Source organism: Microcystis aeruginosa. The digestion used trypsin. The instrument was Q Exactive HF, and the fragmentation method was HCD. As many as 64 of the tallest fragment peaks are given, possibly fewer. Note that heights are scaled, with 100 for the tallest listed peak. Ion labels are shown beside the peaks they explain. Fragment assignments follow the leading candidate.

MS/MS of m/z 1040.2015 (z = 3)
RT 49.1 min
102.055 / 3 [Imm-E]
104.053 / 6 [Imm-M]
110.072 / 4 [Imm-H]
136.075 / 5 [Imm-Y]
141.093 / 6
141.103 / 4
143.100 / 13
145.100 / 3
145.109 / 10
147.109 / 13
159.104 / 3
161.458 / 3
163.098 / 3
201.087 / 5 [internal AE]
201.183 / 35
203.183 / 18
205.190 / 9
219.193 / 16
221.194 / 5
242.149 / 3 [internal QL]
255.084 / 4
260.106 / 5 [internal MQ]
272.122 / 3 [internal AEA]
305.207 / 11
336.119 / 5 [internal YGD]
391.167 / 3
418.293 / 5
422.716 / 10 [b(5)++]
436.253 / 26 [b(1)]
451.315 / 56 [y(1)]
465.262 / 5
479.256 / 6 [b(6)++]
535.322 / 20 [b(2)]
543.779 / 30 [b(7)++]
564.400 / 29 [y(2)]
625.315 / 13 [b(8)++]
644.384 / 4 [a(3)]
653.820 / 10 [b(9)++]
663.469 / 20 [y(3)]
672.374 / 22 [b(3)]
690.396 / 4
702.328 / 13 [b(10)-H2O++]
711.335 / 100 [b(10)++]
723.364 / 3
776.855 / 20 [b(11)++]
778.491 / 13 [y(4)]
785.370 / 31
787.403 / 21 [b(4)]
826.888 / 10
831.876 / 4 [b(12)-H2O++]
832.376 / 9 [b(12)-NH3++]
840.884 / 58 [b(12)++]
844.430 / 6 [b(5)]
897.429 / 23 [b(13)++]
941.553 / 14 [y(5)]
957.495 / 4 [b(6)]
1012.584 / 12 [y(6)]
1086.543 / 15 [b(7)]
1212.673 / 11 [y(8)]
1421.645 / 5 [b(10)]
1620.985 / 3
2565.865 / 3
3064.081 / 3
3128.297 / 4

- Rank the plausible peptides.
    [iTRAQ8plex]-MVHN[Deamidated]GIEYGDMQLIAEAYDVLK[iTRAQ8plex], probability 0.99

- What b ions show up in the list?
  b1, b2, b3, b4, b5, b6, b7, b8, b9, b10, b11, b12 and b13.

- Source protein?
  6-phosphogluconate dehydrogenase, decarboxylating (MAE_15220, B0JV10), residues 185 to 206.

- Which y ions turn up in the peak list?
  y1, y2, y3, y4, y5, y6 and y8.

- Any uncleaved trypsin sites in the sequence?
  It has none.